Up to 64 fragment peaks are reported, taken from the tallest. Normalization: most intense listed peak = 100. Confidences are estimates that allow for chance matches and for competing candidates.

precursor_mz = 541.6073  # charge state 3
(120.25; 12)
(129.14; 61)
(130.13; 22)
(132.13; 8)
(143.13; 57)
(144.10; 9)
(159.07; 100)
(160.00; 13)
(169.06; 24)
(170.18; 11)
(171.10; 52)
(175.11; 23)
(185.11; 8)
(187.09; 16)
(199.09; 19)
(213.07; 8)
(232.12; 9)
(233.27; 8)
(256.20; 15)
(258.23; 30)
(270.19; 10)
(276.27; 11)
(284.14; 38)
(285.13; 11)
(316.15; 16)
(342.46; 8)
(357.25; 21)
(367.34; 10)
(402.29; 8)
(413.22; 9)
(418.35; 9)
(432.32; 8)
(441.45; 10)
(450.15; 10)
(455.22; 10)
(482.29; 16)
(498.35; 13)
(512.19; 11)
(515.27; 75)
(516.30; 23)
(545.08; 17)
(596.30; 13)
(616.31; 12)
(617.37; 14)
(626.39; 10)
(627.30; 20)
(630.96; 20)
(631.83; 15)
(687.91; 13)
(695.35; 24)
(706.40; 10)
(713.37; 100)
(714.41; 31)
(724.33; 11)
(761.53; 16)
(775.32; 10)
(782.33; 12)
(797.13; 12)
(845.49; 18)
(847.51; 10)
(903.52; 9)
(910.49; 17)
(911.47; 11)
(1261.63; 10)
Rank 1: GAKPGEPSWPTPWGR
Confidence: 99%
Calculated mass: 1621.8001 Da
Mass error: -0.0 ppm
Share of listed intensity explained: 45%
Backbone bonds with an ion: 7 of 14
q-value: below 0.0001
From protein: Cysteine--tRNA ligase (cysS, A0R558)
Residues: 197-211
Annotated peaks:
mz,ion
129.14,b2 or b3++
159.07,imm. W
175.11,y1
232.12,y2
258.23,y4++
357.25,y6++
418.35,y3
450.15,y7++
515.27,y4
516.30,y4 M+1
616.31,y5
695.35,y6-H2O
713.37,y6
714.41,y6 M+1
724.33,b8
910.49,b9
911.47,b9 M+1

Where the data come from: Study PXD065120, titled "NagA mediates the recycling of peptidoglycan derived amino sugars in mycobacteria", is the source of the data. The sample was prepared from Mycolicibacterium smegmatis. The sample: material: whole cells; medium: Middlebrook 7H9; time: mid-exponential phase (OD600 0.8); genotype: nagA deletion mutant. For digestion, trypsin was used. The peptides were measured on Orbitrap Fusion. Fragment masses are of low resolution, good to about 0.5 m/z.